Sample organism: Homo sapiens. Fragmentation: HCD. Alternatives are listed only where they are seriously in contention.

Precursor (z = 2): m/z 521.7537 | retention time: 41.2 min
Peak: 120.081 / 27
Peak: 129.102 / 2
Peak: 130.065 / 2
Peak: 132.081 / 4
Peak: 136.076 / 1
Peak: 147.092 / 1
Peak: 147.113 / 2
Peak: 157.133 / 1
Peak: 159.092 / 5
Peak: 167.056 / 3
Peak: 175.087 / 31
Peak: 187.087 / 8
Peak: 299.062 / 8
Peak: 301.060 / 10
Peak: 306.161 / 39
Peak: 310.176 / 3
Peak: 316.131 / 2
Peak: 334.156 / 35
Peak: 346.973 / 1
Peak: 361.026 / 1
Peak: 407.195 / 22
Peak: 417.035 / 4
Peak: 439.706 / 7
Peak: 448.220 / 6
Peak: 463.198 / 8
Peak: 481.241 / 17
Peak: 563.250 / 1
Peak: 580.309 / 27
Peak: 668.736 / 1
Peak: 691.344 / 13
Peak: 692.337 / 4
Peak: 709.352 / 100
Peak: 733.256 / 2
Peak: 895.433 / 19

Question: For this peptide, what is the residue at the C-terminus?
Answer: Lysine, i.e. K.

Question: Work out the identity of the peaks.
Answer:
* 147.11 = y1+ +K
* 310.18 = y2+ +Y
* 481.24 = y4+ +GN
* 580.31 = y5+ +V
* 709.35 = y6+ +E
* 895.43 = y7+ +W
* 448.22 = y7++
* 334.16 = b2+ +FW
* 463.20 = b3+ +E
* 129.10 = y1-H2O+
* 407.20 = y3-NH3+
* 691.34 = y6-H2O+
* 439.71 = y7-NH3++
* 306.16 = a2+
* 316.13 = internal WE
* 120.08 = immonium F
* 136.08 = immonium Y
* 159.09 = immonium W

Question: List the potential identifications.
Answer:
1. FWEVGNYK	99%

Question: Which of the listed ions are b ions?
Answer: b2 and b3.

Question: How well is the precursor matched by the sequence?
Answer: Theoretical m/z = 521.7533, thus error = +0.8 ppm.

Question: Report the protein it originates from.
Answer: Protein kinase C and casein kinase substrate in neurons protein 1 (PACSIN1, Q9BY11), residues 19 to 26 (shared; other genes: 1).

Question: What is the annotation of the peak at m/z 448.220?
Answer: Ion y7++ is the peak at m/z 448.220: the last 7 residues (WEVGNYK), charge 2+.